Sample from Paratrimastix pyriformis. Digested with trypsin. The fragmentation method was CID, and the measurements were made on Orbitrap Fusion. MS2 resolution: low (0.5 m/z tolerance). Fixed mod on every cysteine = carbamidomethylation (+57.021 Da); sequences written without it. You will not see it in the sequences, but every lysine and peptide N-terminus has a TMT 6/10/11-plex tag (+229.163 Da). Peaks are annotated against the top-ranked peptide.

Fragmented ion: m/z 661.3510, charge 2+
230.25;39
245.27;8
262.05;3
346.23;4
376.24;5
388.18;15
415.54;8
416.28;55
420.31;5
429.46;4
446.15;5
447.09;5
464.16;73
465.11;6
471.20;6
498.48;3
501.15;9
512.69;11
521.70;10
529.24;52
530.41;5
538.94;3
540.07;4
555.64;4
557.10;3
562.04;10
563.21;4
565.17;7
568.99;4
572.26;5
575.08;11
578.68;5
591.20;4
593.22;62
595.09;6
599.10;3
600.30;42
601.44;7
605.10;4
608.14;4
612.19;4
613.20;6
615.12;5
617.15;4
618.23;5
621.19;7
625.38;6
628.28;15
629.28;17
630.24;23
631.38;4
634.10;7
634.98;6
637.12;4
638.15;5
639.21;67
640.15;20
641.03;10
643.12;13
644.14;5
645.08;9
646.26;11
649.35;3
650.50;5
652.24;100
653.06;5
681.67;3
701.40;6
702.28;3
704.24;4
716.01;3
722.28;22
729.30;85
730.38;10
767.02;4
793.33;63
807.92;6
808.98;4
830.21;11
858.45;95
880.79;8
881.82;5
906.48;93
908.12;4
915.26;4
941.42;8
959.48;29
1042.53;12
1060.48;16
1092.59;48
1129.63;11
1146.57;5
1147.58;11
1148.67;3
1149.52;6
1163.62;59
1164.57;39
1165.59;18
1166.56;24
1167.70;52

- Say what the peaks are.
    262.05 y2
  464.16 y4
  593.22 y5
  722.28 y6
  793.33 y7
  906.48 y8
  416.28 b1
  529.24 b2
  600.30 b3
  729.30 b4
  858.45 b5
  959.48 b6
  1060.48 b7
  1147.58 b8
  446.15 y4-18
  704.24 y6-18
  941.42 b6-18
  1042.53 b7-18
  388.18 a1
  501.15 a2
  572.26 a3
  701.40 a4
  652.24 p-18^2
  465.11 y4 iso1
  530.41 b2 iso1
  601.44 b3 iso1
  730.38 b4 iso1
  1148.67 b8 iso1

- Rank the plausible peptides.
  WLAEETTSR
Certainty: firm
Close rivals: n/a

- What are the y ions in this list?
  y2, y4, y5, y6, y7 and y8.

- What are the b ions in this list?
  b1, b2, b3, b4, b5, b6, b7 and b8.

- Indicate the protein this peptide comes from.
  LicD/FKTN/FKRP nucleotidyltransferase domain-containing protein (PAPYR_8571, A0ABQ8UG19), residues 424 to 432.

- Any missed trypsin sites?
  None.